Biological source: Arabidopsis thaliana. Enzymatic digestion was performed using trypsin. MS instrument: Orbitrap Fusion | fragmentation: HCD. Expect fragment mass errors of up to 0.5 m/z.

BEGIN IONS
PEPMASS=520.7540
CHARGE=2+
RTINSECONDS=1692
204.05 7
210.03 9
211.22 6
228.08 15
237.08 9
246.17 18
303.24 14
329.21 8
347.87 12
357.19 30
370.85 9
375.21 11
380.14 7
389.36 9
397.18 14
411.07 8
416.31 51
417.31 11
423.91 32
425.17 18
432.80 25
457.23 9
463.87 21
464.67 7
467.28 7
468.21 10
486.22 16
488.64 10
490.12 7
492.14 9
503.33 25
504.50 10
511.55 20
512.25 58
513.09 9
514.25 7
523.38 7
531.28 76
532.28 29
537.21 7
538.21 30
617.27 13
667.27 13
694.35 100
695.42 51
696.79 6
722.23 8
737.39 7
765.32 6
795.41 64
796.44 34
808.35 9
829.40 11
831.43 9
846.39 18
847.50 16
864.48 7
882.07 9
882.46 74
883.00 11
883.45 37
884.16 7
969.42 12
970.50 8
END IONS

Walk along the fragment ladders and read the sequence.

Converting the precursor at m/z 520.7540 (2+) to neutral mass gives 1039.493 Da.

The y series goes from the C-terminus, and its starting value is water plus a proton (19.018):
y2 303.24: +284.22 = a gap (could be F + H, or H + M(+15.99), or K/Q + R, in either order)
y3 416.31: +113.07 = L/I
y4 531.28: +114.97 = D
y5 694.35: +163.07 = Y
y6 795.41: +101.06 = T
y7 882.46: +87.05 = S
y8 969.42: +86.96 = S
From: last y ion; to: whole peptide (MH+); difference: 71.08 = A

Putting the steps together: ASSTYDL[284.22]. This is not a full sequence. L is written for L/I.

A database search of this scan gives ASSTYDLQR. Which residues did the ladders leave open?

284.22 = QR (calculated 284.160)
Calculated mass 1039.493 Da; observed 1039.493 Da.

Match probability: 0.99
Fragment assignments:
228.08: b3-H2O
246.17: b3
303.24: y2
329.21: b4-H2O
347.87: y5++
416.31: y3
417.31: y3 isotope
492.14: b5-H2O
531.28: y4
532.28: y4 isotope
694.35: y5
695.42: y5 isotope
795.41: y6
796.44: y6 isotope
864.48: y7-H2O
882.46: y7
969.42: y8
970.50: y8 isotope